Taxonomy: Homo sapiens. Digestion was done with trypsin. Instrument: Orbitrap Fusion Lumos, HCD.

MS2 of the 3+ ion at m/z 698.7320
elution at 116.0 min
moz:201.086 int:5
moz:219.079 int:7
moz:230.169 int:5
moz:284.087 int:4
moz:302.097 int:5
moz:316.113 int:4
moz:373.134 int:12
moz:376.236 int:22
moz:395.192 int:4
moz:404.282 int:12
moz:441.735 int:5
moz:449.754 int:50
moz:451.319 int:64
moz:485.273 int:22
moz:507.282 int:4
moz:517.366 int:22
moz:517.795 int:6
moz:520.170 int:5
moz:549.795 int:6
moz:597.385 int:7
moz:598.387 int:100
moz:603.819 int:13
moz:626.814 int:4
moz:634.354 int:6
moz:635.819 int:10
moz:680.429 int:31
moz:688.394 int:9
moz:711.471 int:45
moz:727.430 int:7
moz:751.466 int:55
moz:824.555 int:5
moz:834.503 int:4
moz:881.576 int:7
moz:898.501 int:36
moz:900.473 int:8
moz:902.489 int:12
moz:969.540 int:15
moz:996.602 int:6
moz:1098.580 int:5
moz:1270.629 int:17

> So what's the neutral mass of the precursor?
The value is 2093.174 Da, the product of (m/z − 1.00728) and 3.

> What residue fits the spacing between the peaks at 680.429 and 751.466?
Gap of 71.037 observed, consistent with residue mass 71.037 for alanine (A).

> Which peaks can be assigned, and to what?
- 451.319: y1 +K[TMTpro]
- 598.387: y2 +F
- 711.471: y3 +L
- 824.555: y4 +L
- 881.576: y5 +G
- 996.602: y6 +D
- 404.282: b1 +[TMTpro]-V
- 517.366: b2 +I
- 680.429: b3 +Y
- 751.466: b4 +A
- 898.501: b5 +M[Oxidation]
- 969.540: b6 +A
- 1098.580: b7 +E
- 1270.629: b9 +DG
- 834.503: b5-CH4SO
- 201.086: int. AE
- 219.079: int. AM[Oxidation]
- 284.087: int. EDG-H2O
- 302.097: int. EDG
- 316.113: int. AED
- 373.134: int. AEDG

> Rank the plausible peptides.
1. [TMTpro]-VIYAM[Oxidation]AEDGLLFK[TMTpro] (0.99)

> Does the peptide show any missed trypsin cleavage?
The peptide contains none.